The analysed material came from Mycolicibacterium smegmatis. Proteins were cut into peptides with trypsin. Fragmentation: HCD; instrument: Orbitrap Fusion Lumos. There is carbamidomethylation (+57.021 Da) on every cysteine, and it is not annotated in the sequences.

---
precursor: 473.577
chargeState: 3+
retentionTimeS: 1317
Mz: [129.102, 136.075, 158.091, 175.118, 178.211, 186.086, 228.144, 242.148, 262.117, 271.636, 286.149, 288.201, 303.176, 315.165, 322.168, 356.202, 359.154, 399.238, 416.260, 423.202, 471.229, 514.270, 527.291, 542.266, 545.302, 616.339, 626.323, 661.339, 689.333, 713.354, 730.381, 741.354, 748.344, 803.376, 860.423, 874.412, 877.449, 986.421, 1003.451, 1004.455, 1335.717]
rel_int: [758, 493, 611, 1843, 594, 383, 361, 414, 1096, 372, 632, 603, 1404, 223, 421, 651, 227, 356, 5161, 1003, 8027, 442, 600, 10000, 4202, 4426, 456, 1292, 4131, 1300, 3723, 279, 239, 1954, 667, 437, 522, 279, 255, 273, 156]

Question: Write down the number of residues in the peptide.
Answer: Residue count: 12.

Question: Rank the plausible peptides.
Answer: RAQDAFNAELQR - 0.99

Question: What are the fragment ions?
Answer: y1+ +R at 175.118; y2+ +Q at 303.176; y3+ +L at 416.260; y4+ +E at 545.302; y5+ +A at 616.339; y6+ +N at 730.381; y7+ +F at 877.449; b2+ +RA at 228.144; b3+ +Q at 356.202; b4+ +D at 471.229; b5+ +A at 542.266; b5++ at 271.636; b6+ +F at 689.333; b7+ +N at 803.376; b8+ +A at 874.412; b9+ +E at 1003.451; y1-NH3+ at 158.091; y2-NH3+ at 286.149; y3-NH3+ at 399.238; y4-H2O+ at 527.291; y6-NH3+ at 713.354; y7-NH3+ at 860.423; b9-NH3+ at 986.421; a5+ at 514.270; a6+ at 661.339; int. NA at 186.086; int. LQ at 242.148; int. FN at 262.117; b9+ isotope at 1004.455

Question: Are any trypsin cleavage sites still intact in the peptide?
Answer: Missed cleavage count: 1; located after R1.

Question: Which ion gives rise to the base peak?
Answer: For m/z 542.266, the assignment is b5+: the first 5 residues (RAQDA), charge 1+.

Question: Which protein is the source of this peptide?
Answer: Monooxygenase (MSMEG_1030, A0QR91), residues 431 to 442; the same sequence is also encoded elsewhere (other genes: 1).